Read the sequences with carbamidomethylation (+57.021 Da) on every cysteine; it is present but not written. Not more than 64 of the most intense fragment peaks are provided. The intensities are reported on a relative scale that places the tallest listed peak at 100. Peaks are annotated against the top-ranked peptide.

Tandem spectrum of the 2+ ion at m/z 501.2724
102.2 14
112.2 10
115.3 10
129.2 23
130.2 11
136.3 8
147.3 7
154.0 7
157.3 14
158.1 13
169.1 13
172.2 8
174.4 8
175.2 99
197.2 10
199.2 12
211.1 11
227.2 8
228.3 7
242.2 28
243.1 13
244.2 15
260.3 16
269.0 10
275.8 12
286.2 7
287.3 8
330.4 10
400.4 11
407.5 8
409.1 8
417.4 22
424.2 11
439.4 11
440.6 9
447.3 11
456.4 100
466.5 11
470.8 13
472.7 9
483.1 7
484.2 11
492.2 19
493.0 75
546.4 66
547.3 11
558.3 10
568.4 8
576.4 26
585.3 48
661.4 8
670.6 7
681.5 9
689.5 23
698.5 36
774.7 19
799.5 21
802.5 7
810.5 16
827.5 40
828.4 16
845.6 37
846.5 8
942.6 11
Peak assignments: 175.2 -> y1, 417.4 -> y3, 546.4 -> y4, 661.4 -> y5, 845.6 -> y7, 228.3 -> b2, 456.4 -> b4, 585.3 -> b5, 698.5 -> b6, 827.5 -> b7, 286.2 -> y2-H2O, 400.4 -> y3-NH3, 439.4 -> b4-NH3, 568.4 -> b5-NH3, 681.5 -> b6-NH3, 810.5 -> b7-NH3, 129.2 -> a1, 670.6 -> a6, 799.5 -> a7, 492.2 -> parent-H2O++, 547.3 -> y4 13C, 828.4 -> b7 13C, 846.5 -> y7 13C
Top hit: RAIDELER [near certain, 99%]
PTMs: none
Chemical formula: C41H72N14O15
Calculated monoisotopic mass: 1000.5302 Da
Precursor error: +0.1 ppm
Share of listed intensity explained: 54%
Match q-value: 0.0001
Source protein: Histidine utilization repressor HutC, putative (DR_0265, Q9RXP4)
Residues: 69-76
Taxon: Deinococcus radiodurans
Neutral mass: 1000.530 Da

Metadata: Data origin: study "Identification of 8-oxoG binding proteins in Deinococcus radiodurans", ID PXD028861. Sample organism: Deinococcus radiodurans R1 = ATCC 13939 = DSM 20539. Experimental condition: strain: R1 (ATCC 13939); material: whole-cell lysate; genotype: wild type; treatment: 8-oxoG-modified RNA bait; medium: TGY; time: harvested at OD600 0.8; extract: RNA affinity pull-down eluate. Protein cleavage by trypsin. The method of fragmentation was HCD. Fragment m/z values are accurate only to about 0.5.